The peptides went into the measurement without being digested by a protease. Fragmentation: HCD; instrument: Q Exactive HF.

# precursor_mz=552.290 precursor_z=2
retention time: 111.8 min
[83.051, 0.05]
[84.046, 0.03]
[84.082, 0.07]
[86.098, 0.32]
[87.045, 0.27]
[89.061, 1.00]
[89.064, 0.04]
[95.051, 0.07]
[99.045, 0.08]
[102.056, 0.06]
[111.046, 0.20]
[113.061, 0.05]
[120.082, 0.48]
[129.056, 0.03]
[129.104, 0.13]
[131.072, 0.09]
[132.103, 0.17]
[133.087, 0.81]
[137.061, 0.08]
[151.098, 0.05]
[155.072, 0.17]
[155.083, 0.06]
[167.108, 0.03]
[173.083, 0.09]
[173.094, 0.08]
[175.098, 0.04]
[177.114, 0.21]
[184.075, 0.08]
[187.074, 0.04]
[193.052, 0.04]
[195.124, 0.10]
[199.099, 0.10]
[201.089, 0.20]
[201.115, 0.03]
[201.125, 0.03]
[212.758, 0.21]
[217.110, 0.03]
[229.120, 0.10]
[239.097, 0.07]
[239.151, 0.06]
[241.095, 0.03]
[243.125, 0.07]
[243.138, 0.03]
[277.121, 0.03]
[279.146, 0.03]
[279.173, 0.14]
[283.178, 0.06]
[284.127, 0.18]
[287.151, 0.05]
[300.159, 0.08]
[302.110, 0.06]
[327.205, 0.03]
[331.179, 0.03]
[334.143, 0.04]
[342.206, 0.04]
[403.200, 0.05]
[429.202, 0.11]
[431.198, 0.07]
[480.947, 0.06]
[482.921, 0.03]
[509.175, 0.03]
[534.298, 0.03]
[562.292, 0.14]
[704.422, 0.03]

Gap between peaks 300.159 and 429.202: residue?
With a residue mass of 129.043, glutamate (E) matches the gap of 129.043.

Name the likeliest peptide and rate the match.
AEVEIPGEFL [0.99]

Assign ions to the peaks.
y1 +L (132.10); y2 +F (279.17); y5 +PGE (562.29); b2 +AE (201.09); b3 +V (300.16); b4 +E (429.20); a2 (173.09); internal PGE (284.13); internal GEF (334.14); internal VEI (342.21); internal PGEF (431.20); imm(E-H2O) (84.05); imm(L/I) (86.10); imm(E) (102.06); imm(F) (120.08)

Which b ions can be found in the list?
b2, b3 and b4.

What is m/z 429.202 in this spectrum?
The peak at m/z 429.202 is b4: the first 4 residues (AEVE), charge 1+.

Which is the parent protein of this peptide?
Transformation/transcription domain-associated protein (TRRAP, Q9Y4A5), residues 3476 to 3485.

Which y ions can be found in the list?
y1, y2 and y5.